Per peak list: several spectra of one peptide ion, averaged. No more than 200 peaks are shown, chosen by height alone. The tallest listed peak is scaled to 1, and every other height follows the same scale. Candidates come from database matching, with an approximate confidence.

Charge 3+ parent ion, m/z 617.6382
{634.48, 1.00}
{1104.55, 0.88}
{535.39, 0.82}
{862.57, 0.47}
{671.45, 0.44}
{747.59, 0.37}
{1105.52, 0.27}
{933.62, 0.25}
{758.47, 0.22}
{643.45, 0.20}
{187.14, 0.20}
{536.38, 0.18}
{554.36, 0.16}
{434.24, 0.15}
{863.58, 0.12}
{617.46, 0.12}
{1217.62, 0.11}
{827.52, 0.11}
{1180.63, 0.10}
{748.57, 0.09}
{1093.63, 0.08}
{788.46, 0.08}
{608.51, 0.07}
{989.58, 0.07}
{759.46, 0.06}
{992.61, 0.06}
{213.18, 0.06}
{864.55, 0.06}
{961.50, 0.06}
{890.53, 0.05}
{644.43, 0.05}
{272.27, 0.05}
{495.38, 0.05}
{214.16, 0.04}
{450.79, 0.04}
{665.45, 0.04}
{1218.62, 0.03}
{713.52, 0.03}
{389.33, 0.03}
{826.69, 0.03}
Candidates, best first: {"RC[Carbamidomethyl]PGTVSC[Carbamidomethyl]ADIVAFAAR": 0.90}
Mods: carbamidomethylation on C2 and carbamidomethylation on C8 | Elemental formula: C77H127N25O24S2 | Calculated mass: 1849.8927 Da | Matched intensity: 82% | Cleavages seen: 7 of 16
Peaks accounted for:
y6	634.48
b10	1104.55
y5	535.39
y8	862.57
b6	671.45
y7	747.59
b10 isotope	1105.52
y9	933.62
b7	758.47
a6	643.45
y5 isotope	536.38
b5-H2O	554.36
y8 isotope	863.58
b11	1217.62
y11	1180.63
y7 isotope	748.57
y10	1093.63
b9	989.58
b7 isotope	759.46
b9++	495.38
b8-H2O++	450.79
b11 isotope	1218.62

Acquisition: Sample species: Zea mays. Fragmented by HCD. MS2 resolution: low (0.5 m/z tolerance).